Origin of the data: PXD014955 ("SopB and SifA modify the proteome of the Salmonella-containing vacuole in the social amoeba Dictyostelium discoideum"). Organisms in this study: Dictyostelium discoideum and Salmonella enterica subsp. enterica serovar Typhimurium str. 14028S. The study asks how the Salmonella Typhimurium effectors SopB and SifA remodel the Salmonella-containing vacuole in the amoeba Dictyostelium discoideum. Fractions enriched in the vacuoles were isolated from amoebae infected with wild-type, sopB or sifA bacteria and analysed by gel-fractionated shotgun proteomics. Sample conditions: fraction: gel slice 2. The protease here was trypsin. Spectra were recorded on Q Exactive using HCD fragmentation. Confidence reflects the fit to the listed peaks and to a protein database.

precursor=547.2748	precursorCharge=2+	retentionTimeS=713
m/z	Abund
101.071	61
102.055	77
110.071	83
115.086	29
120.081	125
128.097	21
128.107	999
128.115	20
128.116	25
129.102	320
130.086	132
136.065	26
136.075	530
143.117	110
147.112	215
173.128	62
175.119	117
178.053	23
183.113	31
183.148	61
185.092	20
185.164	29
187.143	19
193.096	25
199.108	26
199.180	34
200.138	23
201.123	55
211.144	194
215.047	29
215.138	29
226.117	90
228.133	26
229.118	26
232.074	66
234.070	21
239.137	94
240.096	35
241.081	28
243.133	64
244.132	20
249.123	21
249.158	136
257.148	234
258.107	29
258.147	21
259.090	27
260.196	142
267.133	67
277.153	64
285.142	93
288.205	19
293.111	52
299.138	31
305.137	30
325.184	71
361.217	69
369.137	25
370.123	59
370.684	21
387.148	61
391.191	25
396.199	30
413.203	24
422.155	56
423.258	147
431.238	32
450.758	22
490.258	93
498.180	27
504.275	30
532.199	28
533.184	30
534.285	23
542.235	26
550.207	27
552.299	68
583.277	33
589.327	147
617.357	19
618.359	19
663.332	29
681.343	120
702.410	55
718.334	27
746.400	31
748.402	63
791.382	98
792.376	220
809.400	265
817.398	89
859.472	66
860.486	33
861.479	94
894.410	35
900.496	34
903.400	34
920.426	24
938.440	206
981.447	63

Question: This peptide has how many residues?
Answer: Number of residues: 8.

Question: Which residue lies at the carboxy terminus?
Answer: Lysine, K.

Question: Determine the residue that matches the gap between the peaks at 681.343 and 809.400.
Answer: That is a gap of 128.057, so it matches glutamine (Q) (residue mass 128.059).

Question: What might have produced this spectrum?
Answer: (+42.01)-LEQEEYLK
Estimated confidence: 85%
Competing matches: -

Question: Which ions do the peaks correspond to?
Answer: 101.071 immonium Q; 102.055 immonium E; 128.107 a1+; 129.102 y1-H2O+; 130.086 y1-NH3+; 136.075 immonium Y; 147.112 y1+; 240.096 int(EQ-H2O); 241.081 int(EE-H2O); 249.158 int(YL-CO); 257.148 a2+; 258.107 int(EQ); 259.090 int(EE); 260.196 y2+; 267.133 b2-H2O+; 277.153 int(YL); 285.142 b2+; 293.111 int(EY); 369.137 int(EQE-H2O); 387.148 int(EQE); 396.199 y6-H2O++; 413.203 b3+; 422.155 int(EEY); 423.258 y3+; 534.285 y4-H2O+; 552.299 y4+; 663.332 y5-H2O+; 681.343 y5+; 791.382 y6-H2O+; 792.376 y6-NH3+; 809.400 y6+; 920.426 y7-H2O+; 938.440 y7+

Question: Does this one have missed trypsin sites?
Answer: None.

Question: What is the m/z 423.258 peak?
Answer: mz=423.258; ion=y3+; description=the last 3 residues (YLK), charge 1+

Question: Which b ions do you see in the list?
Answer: b2 and b3.

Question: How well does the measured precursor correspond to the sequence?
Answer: The error is +1.0 ppm, given a calculated m/z of 547.2742.